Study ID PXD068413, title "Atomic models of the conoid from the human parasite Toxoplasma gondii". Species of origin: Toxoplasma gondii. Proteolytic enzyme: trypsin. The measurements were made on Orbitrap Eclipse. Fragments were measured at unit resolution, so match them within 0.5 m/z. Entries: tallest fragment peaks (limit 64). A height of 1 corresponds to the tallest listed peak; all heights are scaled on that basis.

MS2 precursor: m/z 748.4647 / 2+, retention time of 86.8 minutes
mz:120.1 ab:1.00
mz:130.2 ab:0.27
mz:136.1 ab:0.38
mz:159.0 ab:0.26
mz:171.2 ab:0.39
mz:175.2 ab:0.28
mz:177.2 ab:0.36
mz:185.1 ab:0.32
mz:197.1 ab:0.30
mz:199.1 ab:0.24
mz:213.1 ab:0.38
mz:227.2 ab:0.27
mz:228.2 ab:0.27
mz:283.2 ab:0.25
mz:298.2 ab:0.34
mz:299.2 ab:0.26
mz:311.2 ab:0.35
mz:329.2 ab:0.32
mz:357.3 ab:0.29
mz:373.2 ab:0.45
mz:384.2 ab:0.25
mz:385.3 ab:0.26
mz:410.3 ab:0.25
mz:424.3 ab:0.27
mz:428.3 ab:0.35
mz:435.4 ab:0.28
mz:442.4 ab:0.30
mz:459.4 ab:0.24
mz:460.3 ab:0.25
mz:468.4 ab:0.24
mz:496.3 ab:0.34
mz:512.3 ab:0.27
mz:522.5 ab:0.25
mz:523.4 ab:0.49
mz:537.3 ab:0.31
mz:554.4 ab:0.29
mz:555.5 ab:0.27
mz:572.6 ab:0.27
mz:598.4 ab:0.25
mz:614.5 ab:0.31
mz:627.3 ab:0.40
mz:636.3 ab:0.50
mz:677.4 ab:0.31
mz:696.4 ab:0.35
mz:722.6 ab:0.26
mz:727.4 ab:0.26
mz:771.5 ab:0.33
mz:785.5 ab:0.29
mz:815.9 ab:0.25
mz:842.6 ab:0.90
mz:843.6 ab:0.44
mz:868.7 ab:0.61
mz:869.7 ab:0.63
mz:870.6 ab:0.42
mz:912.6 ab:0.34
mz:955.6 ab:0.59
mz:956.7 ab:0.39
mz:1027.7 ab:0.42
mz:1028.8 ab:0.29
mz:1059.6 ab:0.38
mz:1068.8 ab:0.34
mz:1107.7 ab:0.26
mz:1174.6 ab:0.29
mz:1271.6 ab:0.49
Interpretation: VGTVAILGAAALGIAAK
P(correct): 0.90
Modified residues: none; Calculated monoisotopic mass: 1494.9134 Da; Protein: Uncharacterized protein (TGME49_225120, S8F0M5); Protein positions: 46-62; Protein's organism: Toxoplasma gondii
Peak labels:
mz:120.1 ab:1.00 (n/a)
mz:130.2 ab:0.27 (y(1)-NH3)
mz:136.1 ab:0.38 (n/a)
mz:159.0 ab:0.26 (n/a)
mz:171.2 ab:0.39 (n/a)
mz:175.2 ab:0.28 (n/a)
mz:177.2 ab:0.36 (n/a)
mz:185.1 ab:0.32 (n/a)
mz:197.1 ab:0.30 (n/a)
mz:199.1 ab:0.24 (n/a)
mz:213.1 ab:0.38 (n/a)
mz:227.2 ab:0.27 (n/a)
mz:228.2 ab:0.27 (n/a)
mz:283.2 ab:0.25 (n/a)
mz:298.2 ab:0.34 (n/a)
mz:299.2 ab:0.26 (n/a)
mz:311.2 ab:0.35 (n/a)
mz:329.2 ab:0.32 (n/a)
mz:357.3 ab:0.29 (b(4))
mz:373.2 ab:0.45 (n/a)
mz:384.2 ab:0.25 (y(4)-H2O)
mz:385.3 ab:0.26 (y(4)-NH3)
mz:410.3 ab:0.25 (b(5)-H2O)
mz:424.3 ab:0.27 (n/a)
mz:428.3 ab:0.35 (b(5))
mz:435.4 ab:0.28 (n/a)
mz:442.4 ab:0.30 (y(5)-NH3)
mz:459.4 ab:0.24 (y(5))
mz:460.3 ab:0.25 (n/a)
mz:468.4 ab:0.24 (n/a)
mz:496.3 ab:0.34 (n/a)
mz:512.3 ab:0.27 (n/a)
mz:522.5 ab:0.25 (n/a)
mz:523.4 ab:0.49 (b(6)-H2O)
mz:537.3 ab:0.31 (n/a)
mz:554.4 ab:0.29 (y(6)-H2O)
mz:555.5 ab:0.27 (n/a)
mz:572.6 ab:0.27 (y(6))
mz:598.4 ab:0.25 (n/a)
mz:614.5 ab:0.31 (n/a)
mz:627.3 ab:0.40 (n/a)
mz:636.3 ab:0.50 (n/a)
mz:677.4 ab:0.31 (n/a)
mz:696.4 ab:0.35 (n/a)
mz:722.6 ab:0.26 (n/a)
mz:727.4 ab:0.26 (n/a)
mz:771.5 ab:0.33 (n/a)
mz:785.5 ab:0.29 (y(9))
mz:815.9 ab:0.25 (n/a)
mz:842.6 ab:0.90 (y(10))
mz:843.6 ab:0.44 (y(10) isotope)
mz:868.7 ab:0.61 (n/a)
mz:869.7 ab:0.63 (n/a)
mz:870.6 ab:0.42 (n/a)
mz:912.6 ab:0.34 (n/a)
mz:955.6 ab:0.59 (y(11))
mz:956.7 ab:0.39 (y(11) isotope)
mz:1027.7 ab:0.42 (n/a)
mz:1028.8 ab:0.29 (n/a)
mz:1059.6 ab:0.38 (n/a)
mz:1068.8 ab:0.34 (y(12))
mz:1107.7 ab:0.26 (n/a)
mz:1174.6 ab:0.29 (n/a)
mz:1271.6 ab:0.49 (n/a)